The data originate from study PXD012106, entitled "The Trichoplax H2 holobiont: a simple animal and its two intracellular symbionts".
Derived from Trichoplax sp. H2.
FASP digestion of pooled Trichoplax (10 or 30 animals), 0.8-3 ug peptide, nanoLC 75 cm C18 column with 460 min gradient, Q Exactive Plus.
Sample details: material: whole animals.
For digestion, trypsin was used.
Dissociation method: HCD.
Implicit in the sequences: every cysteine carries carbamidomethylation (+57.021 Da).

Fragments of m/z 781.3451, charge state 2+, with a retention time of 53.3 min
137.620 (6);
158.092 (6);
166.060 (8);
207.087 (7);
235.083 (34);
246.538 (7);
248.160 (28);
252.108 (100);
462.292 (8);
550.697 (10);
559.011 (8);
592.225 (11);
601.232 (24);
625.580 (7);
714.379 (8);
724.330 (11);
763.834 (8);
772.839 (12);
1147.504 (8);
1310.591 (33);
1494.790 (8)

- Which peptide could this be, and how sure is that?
  1) NHYCCLHDTITK	very high, 99%

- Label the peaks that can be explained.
  b2+ 252.108
b2-NH3+ 235.083
y10+ 1310.591
y2+ 248.160
b9++ 601.232
precursor-NH3++ 772.839
y11++ 724.330
b9-H2O++ 592.225
b8++ 550.697
y4+ 462.292
y6+ 714.379
y9+ 1147.504